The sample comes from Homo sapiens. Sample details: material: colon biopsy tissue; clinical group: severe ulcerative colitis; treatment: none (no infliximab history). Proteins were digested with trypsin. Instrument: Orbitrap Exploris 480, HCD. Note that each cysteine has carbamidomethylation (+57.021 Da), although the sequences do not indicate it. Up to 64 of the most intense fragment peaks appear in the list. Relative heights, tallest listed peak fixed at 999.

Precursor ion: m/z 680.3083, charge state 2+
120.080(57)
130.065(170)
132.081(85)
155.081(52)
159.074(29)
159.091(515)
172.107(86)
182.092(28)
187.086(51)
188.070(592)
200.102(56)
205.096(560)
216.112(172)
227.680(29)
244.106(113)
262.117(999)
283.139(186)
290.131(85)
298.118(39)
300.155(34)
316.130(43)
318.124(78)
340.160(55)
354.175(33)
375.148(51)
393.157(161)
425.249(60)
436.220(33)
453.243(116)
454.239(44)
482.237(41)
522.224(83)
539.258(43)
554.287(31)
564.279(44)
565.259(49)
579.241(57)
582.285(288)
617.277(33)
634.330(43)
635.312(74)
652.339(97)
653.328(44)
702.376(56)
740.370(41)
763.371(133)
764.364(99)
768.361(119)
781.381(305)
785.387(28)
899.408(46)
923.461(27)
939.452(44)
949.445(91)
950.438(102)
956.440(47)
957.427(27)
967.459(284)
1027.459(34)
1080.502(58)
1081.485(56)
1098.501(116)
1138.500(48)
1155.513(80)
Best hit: QAPGQGLEWMGW (99%)
Mods: none
Molecular formula: C62H86N16O17S
Monoisotopic mass: 1358.6078 Da
Mass error: -4.2 ppm
Intensity explained: 71%
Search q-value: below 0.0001
Measured neutral mass: 1358.602 Da
Peak labels: [(205.096, "y1"), (262.117, "y2"), (393.157, "y3"), (579.241, "y4"), (200.102, "b2"), (354.175, "b4"), (482.237, "b5"), (539.258, "b6"), (652.339, "b7"), (781.381, "b8"), (967.459, "b9"), (1098.501, "b10"), (1155.513, "b11"), (187.086, "y1-H2O"), (244.106, "y2-H2O"), (375.148, "y3-H2O"), (182.092, "b2-H2O"), (522.224, "b6-NH3"), (634.330, "b7-H2O"), (635.312, "b7-NH3"), (763.371, "b8-H2O"), (949.445, "b9-H2O"), (950.438, "b9-NH3"), (1138.500, "b11-NH3"), (172.107, "a2"), (454.239, "a5"), (155.081, "int. PG"), (283.139, "int. PGQ"), (290.131, "int. WM-CO"), (298.118, "int. EW-H2O"), (300.155, "int. GLE"), (316.130, "int. EW"), (318.124, "int. WM"), (340.160, "int. PGQG"), (453.243, "int. PGQGL"), (582.285, "int. PGQGLE"), (159.091, "imm(W)")]